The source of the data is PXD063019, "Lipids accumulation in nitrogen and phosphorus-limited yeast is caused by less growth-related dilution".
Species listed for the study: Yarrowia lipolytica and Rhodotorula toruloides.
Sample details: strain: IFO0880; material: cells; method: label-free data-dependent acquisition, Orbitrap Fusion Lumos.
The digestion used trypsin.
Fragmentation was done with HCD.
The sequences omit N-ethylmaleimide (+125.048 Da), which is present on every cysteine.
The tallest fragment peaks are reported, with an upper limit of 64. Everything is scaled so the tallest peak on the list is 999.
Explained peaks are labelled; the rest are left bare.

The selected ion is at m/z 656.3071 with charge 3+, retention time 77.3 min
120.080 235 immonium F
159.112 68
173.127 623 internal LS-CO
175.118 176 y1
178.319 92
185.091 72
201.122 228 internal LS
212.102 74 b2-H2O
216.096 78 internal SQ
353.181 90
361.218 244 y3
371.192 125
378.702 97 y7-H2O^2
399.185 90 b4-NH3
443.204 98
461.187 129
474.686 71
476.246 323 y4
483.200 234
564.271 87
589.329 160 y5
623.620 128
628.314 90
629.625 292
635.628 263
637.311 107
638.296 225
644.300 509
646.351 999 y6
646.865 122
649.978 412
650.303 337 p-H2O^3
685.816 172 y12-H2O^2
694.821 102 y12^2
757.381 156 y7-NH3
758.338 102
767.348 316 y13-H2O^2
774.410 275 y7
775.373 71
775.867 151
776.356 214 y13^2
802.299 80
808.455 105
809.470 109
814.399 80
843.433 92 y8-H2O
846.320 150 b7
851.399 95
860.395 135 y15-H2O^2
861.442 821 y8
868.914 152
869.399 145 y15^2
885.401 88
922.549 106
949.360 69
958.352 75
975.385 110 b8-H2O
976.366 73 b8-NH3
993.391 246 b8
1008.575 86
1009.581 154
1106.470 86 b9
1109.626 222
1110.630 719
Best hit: QTSVYDQFLSQGLDSVR and an aluminium ion in place of three protons (+23.958 Da), position not fixed by the fragments (probable)
Neutral mass: 1965.899 Da